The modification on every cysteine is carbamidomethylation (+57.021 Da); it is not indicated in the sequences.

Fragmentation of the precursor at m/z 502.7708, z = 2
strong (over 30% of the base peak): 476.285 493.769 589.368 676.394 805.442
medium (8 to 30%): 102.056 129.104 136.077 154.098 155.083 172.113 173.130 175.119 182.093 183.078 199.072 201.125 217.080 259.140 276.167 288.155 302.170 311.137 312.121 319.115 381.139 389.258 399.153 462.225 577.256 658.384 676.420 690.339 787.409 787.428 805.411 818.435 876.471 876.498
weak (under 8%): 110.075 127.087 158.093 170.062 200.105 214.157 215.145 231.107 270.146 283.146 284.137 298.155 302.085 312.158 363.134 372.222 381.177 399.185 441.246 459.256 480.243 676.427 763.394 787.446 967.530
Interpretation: QAESLSLTR, probability 99%
Mods: none
Chemical formula: C41H73N13O16
Calculated mass: 1003.5298 Da
Mass error: -2.8 ppm
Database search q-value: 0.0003
Protein: Pericentriolar material 1 protein (Pcm1, Q9R0L6)
Species: Mus musculus
Ion assignments: {"y4": 476.29, "y6": 676.39, "y7": 805.44, "y5": 589.37, "precursor-H2O^2": 493.77, "y1": 175.12, "y8": 876.47, "y2-NH3": 259.14, "b2-H2O": 182.09, "Imm-E": 102.06, "y2": 276.17, "int SL": 201.13, "y3": 389.26, "b2-NH3": 183.08, "int SL-CO": 173.13, "b3-H2O": 311.14, "b4-NH3": 399.15, "y7-H2O": 787.43, "y6-H2O": 658.38, "int ES-H2O": 199.07, "int SLS": 288.16, "b3-NH3": 312.12, "int ES": 217.08, "int SLT": 302.17, "y1-NH3": 158.09, "b2": 200.11, "int SLS-H2O": 270.15, "y3-NH3": 372.22, "y4-NH3": 459.26}

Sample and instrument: Organism of origin: Mus musculus. The sample: material: testis; genotype: pAcr-EGFP transgenic; extract: anti-GFP immunoprecipitation. The peptides result from digestion with trypsin. For these measurements the instrument was TripleTOF 5600.